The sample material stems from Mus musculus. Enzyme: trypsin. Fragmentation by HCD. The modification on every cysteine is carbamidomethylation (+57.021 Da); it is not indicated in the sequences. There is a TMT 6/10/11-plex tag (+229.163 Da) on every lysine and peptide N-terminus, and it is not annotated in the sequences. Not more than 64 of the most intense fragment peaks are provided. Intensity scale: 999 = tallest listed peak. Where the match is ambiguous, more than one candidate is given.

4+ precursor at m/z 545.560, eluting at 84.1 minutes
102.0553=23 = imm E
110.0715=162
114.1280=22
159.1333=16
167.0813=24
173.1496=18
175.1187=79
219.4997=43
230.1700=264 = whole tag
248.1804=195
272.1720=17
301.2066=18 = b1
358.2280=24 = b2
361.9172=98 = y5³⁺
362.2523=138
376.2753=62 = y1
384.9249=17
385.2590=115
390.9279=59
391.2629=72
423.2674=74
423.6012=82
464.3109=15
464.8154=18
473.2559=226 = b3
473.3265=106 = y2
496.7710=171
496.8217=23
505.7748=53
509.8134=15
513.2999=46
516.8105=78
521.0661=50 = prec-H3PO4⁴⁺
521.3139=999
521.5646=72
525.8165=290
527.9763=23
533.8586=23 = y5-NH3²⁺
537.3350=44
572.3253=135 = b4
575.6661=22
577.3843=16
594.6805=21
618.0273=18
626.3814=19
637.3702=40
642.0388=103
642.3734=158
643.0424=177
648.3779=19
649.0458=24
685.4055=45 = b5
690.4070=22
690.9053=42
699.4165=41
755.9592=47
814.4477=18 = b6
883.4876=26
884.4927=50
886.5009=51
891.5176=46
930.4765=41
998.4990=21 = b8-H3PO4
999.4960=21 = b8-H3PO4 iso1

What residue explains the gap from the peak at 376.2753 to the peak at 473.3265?
Taking the difference yields 97.0512, in agreement with proline (P), residue mass 97.0528.

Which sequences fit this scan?
AGDVLEDS(ph)PKRPK
Confidence: almost certain
Lower-ranked matches: -

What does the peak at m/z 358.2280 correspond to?
The peak at m/z 358.2280 belongs to b2, i.e. the first 2 residues (AG), charge 1+.

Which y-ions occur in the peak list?
y1, y2 and y5.